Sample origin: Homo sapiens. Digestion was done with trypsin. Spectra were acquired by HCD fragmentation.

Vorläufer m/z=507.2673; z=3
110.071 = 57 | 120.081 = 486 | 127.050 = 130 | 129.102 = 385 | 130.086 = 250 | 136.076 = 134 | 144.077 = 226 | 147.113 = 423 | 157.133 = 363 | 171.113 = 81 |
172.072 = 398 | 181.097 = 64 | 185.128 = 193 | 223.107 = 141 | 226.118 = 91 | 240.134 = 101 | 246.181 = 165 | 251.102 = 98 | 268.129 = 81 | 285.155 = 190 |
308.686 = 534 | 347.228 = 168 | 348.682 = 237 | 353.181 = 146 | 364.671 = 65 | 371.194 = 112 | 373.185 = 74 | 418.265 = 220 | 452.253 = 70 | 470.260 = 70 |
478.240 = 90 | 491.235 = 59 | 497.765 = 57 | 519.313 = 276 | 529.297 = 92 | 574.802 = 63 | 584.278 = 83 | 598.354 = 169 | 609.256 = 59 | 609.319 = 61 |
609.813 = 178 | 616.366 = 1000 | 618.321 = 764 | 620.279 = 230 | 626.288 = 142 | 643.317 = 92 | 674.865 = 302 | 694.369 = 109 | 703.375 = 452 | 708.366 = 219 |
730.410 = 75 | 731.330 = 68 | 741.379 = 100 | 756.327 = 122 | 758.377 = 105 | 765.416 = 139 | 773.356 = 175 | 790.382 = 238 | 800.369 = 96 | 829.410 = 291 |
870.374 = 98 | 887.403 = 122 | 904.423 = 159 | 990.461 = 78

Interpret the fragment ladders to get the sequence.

Precursor m/z = 507.2673, charge = 3+, neutral mass = 1518.780 Da.

y series, read from the C-terminus, starting from water plus a proton (19.018):
y1 147.113: +128.095 = K
y2 246.181: +99.068 = V
y3 347.228: +101.047 = T
y4 418.265: +71.037 = A
y5 519.313: +101.048 = T
y6 616.366: +97.053 = P
y7 730.410: +114.044 = N
End of the y ladder to MH+: 789.38 = a stretch that the mass alone does not identify

Reading the b ions from the N-terminus, with a proton (1.007) as the start:
b2 172.072: +171.065 = a gap consistent with G + N
b3 285.155: +113.083 = L/I
b(n) 643.317: +358.162 = a stretch that the mass alone does not identify
b(n) 790.382: +147.065 = F
b(n) 904.423: +114.041 = N

The steps fix [171.065]L[358.162]FNPTATVK, where a mass stands for residues that they leave open. L = Leu or Ile.

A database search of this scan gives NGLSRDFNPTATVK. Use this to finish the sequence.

Gap 171.065 -> NG (171.064)
Gap 358.162 -> SRD (358.160)
Peptide mass: 1518.779 Da (calculated).

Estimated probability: 99%
Peak identities: 120.081 [imm(F)], 129.102 [y1-H2O], 130.086 [y1-NH3], 144.077 [a2], 147.113 [y1], 171.113 [int. GL], 172.072 [b2], 246.181 [y2], 268.129 [b3-NH3], 285.155 [b3], 308.686 [y6²⁺], 347.228 [y3], 371.194 [int. PTAT], 418.265 [y4], 470.260 [int. PTATV], 519.313 [y5], 574.802 [y10²⁺], 598.354 [y6-H2O], 609.319 [y11-H2O²⁺], 609.813 [y11-NH3²⁺], 616.366 [y6], 618.321 [y11²⁺], 626.288 [b6-NH3], 643.317 [b6], 674.865 [y12²⁺], 694.369 [y13-H2O²⁺], 703.375 [y13²⁺], 730.410 [y7], 773.356 [b7-NH3], 790.382 [b7], 887.403 [b8-NH3], 904.423 [b8]